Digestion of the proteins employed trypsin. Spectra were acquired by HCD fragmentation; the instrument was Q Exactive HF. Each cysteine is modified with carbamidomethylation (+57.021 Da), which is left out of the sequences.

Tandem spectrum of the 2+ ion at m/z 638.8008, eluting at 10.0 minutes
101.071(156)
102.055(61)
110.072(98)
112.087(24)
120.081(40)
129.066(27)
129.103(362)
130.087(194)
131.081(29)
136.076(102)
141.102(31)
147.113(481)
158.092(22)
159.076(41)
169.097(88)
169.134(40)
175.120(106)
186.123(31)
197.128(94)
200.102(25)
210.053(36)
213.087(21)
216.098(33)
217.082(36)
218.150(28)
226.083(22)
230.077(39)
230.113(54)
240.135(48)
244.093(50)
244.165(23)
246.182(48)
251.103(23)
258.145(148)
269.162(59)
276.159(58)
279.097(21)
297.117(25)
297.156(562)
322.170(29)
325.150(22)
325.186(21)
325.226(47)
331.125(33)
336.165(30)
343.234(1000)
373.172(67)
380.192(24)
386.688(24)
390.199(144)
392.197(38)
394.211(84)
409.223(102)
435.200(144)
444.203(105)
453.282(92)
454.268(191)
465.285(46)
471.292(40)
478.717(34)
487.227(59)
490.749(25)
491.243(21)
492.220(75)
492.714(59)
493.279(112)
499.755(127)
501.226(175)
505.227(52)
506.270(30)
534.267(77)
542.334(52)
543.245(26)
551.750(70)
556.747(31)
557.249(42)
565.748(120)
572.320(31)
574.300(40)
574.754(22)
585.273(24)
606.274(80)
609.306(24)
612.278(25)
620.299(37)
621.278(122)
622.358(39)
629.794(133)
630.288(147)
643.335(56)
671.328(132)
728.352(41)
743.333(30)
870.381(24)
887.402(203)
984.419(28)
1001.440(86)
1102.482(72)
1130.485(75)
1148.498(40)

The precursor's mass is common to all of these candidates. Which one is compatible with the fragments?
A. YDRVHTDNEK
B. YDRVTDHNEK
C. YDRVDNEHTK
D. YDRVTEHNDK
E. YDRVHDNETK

It is A, YDRVHTDNEK.

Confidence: 99%
Ion assignments:
  147.113 y1
  276.159 y2
  390.199 y3
  505.227 y4
  606.274 y5
  743.333 y6
  499.755 y8++
  279.097 b2
  435.200 b3
  534.267 b4
  671.328 b5
  336.165 b5++
  386.688 b6++
  887.402 b7
  444.203 b7++
  1001.440 b8
  501.226 b8++
  1130.485 b9
  565.748 b9++
  129.103 y1-H2O
  130.087 y1-NH3
  258.145 y2-H2O
  373.172 y3-NH3
  490.749 y8-H2O++
  491.243 y8-NH3++
  870.381 b7-NH3
  984.419 b8-NH3
  492.220 b8-H2O++
  492.714 b8-NH3++
  556.747 b9-H2O++
  251.103 a2
  506.270 a4
  643.335 a5
  629.794 p-H2O++
  630.288 p-NH3++
  331.125 internal TDN
  102.055 Imm-E
  110.072 Imm-H
  112.087 Imm-R-NH3
  136.076 Imm-Y
  557.249 b9-H2O++ M+1